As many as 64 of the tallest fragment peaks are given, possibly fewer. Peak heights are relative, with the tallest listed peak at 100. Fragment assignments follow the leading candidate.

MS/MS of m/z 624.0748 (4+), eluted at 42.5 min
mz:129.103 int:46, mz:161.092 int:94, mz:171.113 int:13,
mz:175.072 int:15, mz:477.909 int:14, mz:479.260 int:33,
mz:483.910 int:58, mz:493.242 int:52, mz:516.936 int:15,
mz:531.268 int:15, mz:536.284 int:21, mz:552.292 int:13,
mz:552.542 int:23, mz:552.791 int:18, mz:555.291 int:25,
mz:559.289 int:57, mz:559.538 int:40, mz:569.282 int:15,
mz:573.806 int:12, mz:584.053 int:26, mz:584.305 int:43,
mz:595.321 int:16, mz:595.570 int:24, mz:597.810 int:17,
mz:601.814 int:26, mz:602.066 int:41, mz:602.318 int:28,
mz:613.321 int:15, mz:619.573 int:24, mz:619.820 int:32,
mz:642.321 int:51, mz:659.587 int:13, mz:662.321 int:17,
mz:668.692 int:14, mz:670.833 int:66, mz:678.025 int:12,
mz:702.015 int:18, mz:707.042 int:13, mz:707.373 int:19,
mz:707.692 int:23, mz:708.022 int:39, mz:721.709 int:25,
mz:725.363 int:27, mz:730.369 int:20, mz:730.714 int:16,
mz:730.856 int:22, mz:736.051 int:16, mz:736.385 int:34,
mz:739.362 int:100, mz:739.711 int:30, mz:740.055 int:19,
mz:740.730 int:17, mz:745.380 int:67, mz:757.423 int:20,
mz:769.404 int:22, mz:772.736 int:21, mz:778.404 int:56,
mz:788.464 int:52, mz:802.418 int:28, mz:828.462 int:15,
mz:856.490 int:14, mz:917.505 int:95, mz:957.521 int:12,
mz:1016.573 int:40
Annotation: 161.092: y2 | 788.464: y8 | 917.505: y9 | 1016.573: y10 | 721.709: y20³⁺ | 595.321: y22⁴⁺ | 957.521: b8 | 479.260: b8²⁺ | 536.284: b9²⁺ | 642.321: b11²⁺ | 670.833: b12²⁺ | 739.362: b13²⁺ | 493.242: b13³⁺ | 569.282: b15³⁺ | 707.692: b19³⁺ | 745.380: b20³⁺ | 778.404: b21³⁺ | 555.291: b5-H2O | 662.321: b12-NH3²⁺ | 730.856: b13-NH3²⁺ | 175.072: a2 | 619.573: precursor-H2O⁴⁺ | 619.820: precursor-NH3⁴⁺ | 171.113: internal-VA | 595.570: y22⁴⁺ isotope | 708.022: b19³⁺ isotope
Peptide matches:
1) DSKNKRLDNPN[+0.9840]GHVETSRAIVAA: 95%
PTMs: deamidation on N11; Molecular formula: C103H173N35O37; Matched intensity: 54%; Cleavages seen: 12 of 22; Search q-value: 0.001; Residues the ladder does not order: S2-K3, N4-D8, P10-N11, T16-A19

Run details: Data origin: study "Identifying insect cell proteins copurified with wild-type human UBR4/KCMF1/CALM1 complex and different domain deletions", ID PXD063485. The biological material was derived from Trichoplusia ni. The enzyme used for digestion was Asp-N. Run on Orbitrap Exploris 480, fragmented with HCD.